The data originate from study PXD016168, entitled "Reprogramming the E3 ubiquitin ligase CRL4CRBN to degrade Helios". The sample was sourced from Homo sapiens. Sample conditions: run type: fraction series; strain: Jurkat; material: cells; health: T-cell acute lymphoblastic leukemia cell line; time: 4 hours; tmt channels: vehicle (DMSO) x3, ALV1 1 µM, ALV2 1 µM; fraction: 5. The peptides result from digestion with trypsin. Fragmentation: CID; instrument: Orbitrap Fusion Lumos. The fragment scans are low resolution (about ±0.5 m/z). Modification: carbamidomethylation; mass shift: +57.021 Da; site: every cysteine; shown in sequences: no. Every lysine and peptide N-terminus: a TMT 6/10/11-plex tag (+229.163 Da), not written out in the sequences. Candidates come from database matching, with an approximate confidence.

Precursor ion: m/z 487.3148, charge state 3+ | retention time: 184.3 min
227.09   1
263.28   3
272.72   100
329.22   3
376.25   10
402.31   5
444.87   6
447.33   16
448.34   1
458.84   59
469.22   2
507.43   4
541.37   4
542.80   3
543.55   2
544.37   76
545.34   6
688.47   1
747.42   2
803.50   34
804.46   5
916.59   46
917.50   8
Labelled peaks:
| m/z | ion |
|---|---|
| 376.25 | y1 |
| 447.33 | y2 |
| 544.37 | y3 |
| 272.72 | y3 2+ |
| 541.37 | b3 |
| 688.47 | b4 |
| 803.50 | b5 |
| 402.31 | b5 2+ |
| 916.59 | b6 |
| 458.84 | b6 2+ |
| 507.43 | b7 2+ |
| 542.80 | b8 2+ |
| 448.34 | y2 iso1 |
| 545.34 | y3 iso1 |
| 804.46 | b5 iso1 |
| 917.50 | b6 iso1 |
Peptide candidates: {"VLVFDIPAK": "very strong"}
Modifications: only the fixed ones
Chemical formula: C65[13C]8H120N12[15N]2O16
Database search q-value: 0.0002
Protein: WD repeat-containing protein 54 (WDR54, Q9H977)
Position in protein: 142-150
Taxon: Homo sapiens
Measured neutral mass: 1458.923 Da
Stretches of unproven order: V1-V3